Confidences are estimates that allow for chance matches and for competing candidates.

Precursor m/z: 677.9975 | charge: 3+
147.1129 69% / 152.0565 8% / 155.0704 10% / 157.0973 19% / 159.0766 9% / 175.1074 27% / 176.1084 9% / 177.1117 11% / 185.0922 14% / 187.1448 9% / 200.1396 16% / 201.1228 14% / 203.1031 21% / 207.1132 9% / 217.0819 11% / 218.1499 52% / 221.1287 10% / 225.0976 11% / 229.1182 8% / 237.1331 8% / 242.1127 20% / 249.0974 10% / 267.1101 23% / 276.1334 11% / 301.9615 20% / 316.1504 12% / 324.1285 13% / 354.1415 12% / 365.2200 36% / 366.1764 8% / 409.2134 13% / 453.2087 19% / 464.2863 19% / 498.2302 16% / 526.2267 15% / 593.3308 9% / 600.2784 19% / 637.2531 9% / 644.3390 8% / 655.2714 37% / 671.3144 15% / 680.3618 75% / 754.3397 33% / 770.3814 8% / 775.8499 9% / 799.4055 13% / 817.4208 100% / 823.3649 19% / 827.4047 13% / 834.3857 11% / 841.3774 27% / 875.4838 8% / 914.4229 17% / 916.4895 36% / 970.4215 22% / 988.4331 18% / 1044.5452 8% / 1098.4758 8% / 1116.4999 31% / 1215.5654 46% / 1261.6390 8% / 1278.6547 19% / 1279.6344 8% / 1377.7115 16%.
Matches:
1. TTGEHEVSFQVHSEVFAK: 0.99
Calculated monoisotopic mass: 2030.9698 Da
Error: +0.4 ppm
Intensity explained: 83%
Backbone bonds with an ion: 14 of 17
Observed mass: 2030.971 Da
Residues the ladder does not order: G3-H5
Explained peaks:
147.1129 69% (y1) / 152.0565 8% (none) / 155.0704 10% (none) / 157.0973 19% (none) / 159.0766 9% (internal TG) / 175.1074 27% (a2) / 176.1084 9% (none) / 177.1117 11% (none) / 185.0922 14% (b2-H2O) / 187.1448 9% (none) / 200.1396 16% (y2-H2O) / 201.1228 14% (y2-NH3) / 203.1031 21% (b2) / 207.1132 9% (none) / 217.0819 11% (internal SE) / 218.1499 52% (y2) / 221.1287 10% (none) / 225.0976 11% (internal HS) / 229.1182 8% (internal EV) / 237.1331 8% (internal VH) / 242.1127 20% (b3-H2O) / 249.0974 10% (internal EH-H2O) / 267.1101 23% (internal EH) / 276.1334 11% (internal FQ) / 301.9615 20% (none) / 316.1504 12% (internal EVS) / 324.1285 13% (internal GEH) / 354.1415 12% (internal HSE) / 365.2200 36% (y3) / 366.1764 8% (internal HEV) / 409.2134 13% (y7^2) / 453.2087 19% (internal HEVS) / 464.2863 19% (y4) / 498.2302 16% (a5) / 526.2267 15% (b5) / 593.3308 9% (y5) / 600.2784 19% (none) / 637.2531 9% (b6-H2O) / 644.3390 8% (none) / 655.2714 37% (b6) / 671.3144 15% (none) / 680.3618 75% (y6) / 754.3397 33% (b7) / 770.3814 8% (none) / 775.8499 9% (b14-H2O^2) / 799.4055 13% (y7-H2O) / 817.4208 100% (y7) / 823.3649 19% (b8-H2O) / 827.4047 13% (none) / 834.3857 11% (b15^2) / 841.3774 27% (b8) / 875.4838 8% (none) / 914.4229 17% (none) / 916.4895 36% (y8) / 970.4215 22% (b9-H2O) / 988.4331 18% (b9) / 1044.5452 8% (y9) / 1098.4758 8% (b10-H2O) / 1116.4999 31% (b10) / 1215.5654 46% (b11) / 1261.6390 8% (none) / 1278.6547 19% (y11) / 1279.6344 8% (none) / 1377.7115 16% (y12).

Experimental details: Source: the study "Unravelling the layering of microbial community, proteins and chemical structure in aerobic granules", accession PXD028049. The sample: organism: microbial community (aerobic granular sludge); extract: cation exchange resin layer extraction, protein. The digesting enzyme was trypsin. Data were collected on Q Exactive HF.